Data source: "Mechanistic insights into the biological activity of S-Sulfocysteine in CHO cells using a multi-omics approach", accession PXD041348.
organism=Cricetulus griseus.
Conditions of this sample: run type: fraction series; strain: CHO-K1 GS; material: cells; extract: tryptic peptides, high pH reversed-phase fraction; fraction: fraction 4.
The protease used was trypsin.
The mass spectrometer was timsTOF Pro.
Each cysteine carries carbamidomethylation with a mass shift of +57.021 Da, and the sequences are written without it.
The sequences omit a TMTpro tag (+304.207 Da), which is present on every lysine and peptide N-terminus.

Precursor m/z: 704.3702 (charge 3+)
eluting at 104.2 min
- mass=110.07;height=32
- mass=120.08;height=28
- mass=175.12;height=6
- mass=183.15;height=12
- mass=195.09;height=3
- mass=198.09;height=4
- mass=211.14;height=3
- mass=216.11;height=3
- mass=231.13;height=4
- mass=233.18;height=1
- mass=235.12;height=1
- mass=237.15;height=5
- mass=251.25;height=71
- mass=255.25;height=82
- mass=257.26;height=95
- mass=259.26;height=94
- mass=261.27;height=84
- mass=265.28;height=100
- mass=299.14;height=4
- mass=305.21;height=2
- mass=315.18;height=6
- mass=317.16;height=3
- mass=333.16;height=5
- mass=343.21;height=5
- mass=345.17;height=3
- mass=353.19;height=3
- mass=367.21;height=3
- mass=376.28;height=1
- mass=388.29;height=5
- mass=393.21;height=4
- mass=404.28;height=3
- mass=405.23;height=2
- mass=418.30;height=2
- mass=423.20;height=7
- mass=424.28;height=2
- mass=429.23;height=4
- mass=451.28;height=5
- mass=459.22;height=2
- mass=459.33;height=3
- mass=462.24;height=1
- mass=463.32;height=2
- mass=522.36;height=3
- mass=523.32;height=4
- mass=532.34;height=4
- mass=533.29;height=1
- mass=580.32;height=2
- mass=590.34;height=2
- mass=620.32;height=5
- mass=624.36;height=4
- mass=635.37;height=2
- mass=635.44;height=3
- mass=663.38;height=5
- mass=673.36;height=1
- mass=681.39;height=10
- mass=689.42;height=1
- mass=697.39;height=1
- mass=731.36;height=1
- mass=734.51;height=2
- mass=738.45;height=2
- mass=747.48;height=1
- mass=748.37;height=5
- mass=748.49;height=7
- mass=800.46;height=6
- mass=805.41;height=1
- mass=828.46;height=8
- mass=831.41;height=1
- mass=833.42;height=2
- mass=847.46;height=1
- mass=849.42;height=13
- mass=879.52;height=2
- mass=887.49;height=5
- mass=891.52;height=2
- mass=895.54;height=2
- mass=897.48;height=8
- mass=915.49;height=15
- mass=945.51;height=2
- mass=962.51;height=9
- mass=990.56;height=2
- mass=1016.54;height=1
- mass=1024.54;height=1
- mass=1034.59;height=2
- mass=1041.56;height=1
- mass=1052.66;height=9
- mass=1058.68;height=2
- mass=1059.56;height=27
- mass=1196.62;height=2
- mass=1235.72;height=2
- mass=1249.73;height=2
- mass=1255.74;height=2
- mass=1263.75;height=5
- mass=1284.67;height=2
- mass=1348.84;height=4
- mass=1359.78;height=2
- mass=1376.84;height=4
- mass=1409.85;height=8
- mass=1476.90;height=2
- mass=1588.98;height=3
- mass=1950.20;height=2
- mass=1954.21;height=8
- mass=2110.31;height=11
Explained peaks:
ion	m/z
y1	175.12
y4	462.24
y5	533.29
y6	620.32
y7	748.37
y8	849.42
y9	962.51
y10	1059.56
y11	1196.62
b2	523.32
b3	624.36
b4	681.39
b5	828.46
b6	915.49
y3-18	345.17
y7-17	731.36
y8-18	831.41
y10-18	1041.56
b4-18	663.38
b6-18	897.48
b10-18^2	673.36
a5	800.46
a6	887.49
immonium H	110.07
immonium F	120.08
cleaved tag	305.21
Hits: {"FATGFSHPLTQSAVMGR": "99%"}
Modifications: only the fixed ones
Chemical formula: C88[13C]7H148N24[15N]2O26S
Calculated mass: 2110.0954 Da
Error: -3.2 ppm
Matched intensity: 22%
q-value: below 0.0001
Probable co-eluting peptide: LSKDPNIVIAK, charge 3, m/z 704.12; its peaks: y2 522.36, y3 635.44, y4 734.51, b4 1052.66, y7 1058.68, b6 1263.75, b7 1376.84, b9 1588.98